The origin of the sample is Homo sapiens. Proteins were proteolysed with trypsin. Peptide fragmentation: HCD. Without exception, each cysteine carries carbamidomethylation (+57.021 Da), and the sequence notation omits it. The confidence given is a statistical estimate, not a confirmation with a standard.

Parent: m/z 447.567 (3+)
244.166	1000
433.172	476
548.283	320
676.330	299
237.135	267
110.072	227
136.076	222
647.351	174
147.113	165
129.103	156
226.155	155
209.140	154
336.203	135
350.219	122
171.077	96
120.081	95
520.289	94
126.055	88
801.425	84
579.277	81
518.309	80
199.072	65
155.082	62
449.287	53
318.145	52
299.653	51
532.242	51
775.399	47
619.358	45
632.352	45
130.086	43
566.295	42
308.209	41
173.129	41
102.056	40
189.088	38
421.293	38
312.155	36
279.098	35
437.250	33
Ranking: {"ESLVHVPGYDPK": 0.90}
PTMs: none | Chemical formula: C61H93N15O19 | Matched intensity: 86%
Fragment ions:
* 244.166 = y2
* 433.172 = int. PGYD
* 548.283 = b5-H2O
* 676.330 = y6
* 237.135 = int. VH
* 110.072 = imm(H)
* 136.076 = imm(Y)
* 647.351 = b6-H2O
* 147.113 = y1
* 129.103 = y1-H2O
* 226.155 = y2-H2O
* 209.140 = int. VH-CO
* 336.203 = int. VHV
* 350.219 = int. LVH
* 801.425 = b8-H2O
* 579.277 = y5
* 199.072 = b2-H2O
* 155.082 = int. PG
* 449.287 = int. LVHV
* 318.145 = int. PGY
* 775.399 = y7
* 130.086 = y1-NH3
* 566.295 = b5
* 102.056 = a1
* 189.088 = a2
* 312.155 = b3-H2O
* 279.098 = int. YD
* 437.250 = int. SLVH